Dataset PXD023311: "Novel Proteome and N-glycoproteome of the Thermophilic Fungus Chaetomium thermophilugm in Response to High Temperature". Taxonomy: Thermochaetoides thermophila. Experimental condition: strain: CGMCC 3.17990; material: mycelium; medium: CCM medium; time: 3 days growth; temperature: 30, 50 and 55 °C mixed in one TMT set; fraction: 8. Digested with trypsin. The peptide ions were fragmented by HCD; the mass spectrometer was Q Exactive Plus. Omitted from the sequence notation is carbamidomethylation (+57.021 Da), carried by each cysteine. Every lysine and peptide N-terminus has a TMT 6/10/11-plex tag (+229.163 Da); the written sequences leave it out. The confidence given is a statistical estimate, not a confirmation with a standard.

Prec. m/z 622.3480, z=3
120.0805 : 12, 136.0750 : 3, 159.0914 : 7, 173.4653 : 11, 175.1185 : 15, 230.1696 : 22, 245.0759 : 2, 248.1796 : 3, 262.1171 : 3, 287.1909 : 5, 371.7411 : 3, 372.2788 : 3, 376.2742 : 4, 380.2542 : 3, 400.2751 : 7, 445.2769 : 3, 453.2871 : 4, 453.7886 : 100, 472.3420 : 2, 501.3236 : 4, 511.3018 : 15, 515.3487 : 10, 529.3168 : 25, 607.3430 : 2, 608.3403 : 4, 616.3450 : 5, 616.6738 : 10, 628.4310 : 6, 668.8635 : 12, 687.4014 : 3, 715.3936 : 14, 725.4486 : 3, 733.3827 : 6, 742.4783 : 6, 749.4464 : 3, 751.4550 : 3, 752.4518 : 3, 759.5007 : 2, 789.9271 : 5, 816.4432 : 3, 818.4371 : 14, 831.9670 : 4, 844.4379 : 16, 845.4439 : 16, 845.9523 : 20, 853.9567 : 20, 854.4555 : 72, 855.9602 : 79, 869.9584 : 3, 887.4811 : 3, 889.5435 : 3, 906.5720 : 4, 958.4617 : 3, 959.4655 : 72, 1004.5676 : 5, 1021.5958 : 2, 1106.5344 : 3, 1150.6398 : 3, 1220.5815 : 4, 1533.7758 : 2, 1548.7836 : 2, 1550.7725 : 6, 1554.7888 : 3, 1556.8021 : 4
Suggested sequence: GLEWEDFNLKR
Estimated confidence: 0.99
Not ruled out: none
Formula: C80[13C]8H135N19[15N]2O23 | Calculated monoisotopic mass: 1864.0249 Da | Cleavages seen: 9 of 10 | Source protein: ATP-dependent RNA helicase DHH1 (CTHT_0018310, G0S2S5) | Protein's organism: Chaetomium thermophilum
Peak annotations:
- immonium F, 120.0805
- immonium W, 159.0914
- y1, 175.1185
- intact tag, 230.1696
- int(ED), 245.0759
- int(FN), 262.1171
- b1, 287.1909
- y4-NH3^2, 371.7411
- a2, 372.2788
- y4^2, 380.2542
- b2, 400.2751
- y5-NH3^2, 445.2769
- y5^2, 453.7886
- a3, 501.3236
- y6^2, 511.3018
- y2-NH3, 515.3487
- b3, 529.3168
- precursor-H2O^3, 616.3450
- precursor-NH3^3, 616.6738
- y3-NH3, 628.4310
- y8^2, 668.8635
- a4, 687.4014
- b4, 715.3936
- y9^2, 733.3827
- y4-NH3, 742.4783
- y4, 759.5007
- y10^2, 789.9271
- a5, 816.4432
- b5, 844.4379
- b5 13C, 845.4439
- y5-NH3, 889.5435
- y5, 906.5720
- b6, 959.4655
- y6-NH3, 1004.5676
- y6, 1021.5958
- b7, 1106.5344
- y7, 1150.6398
- b8, 1220.5815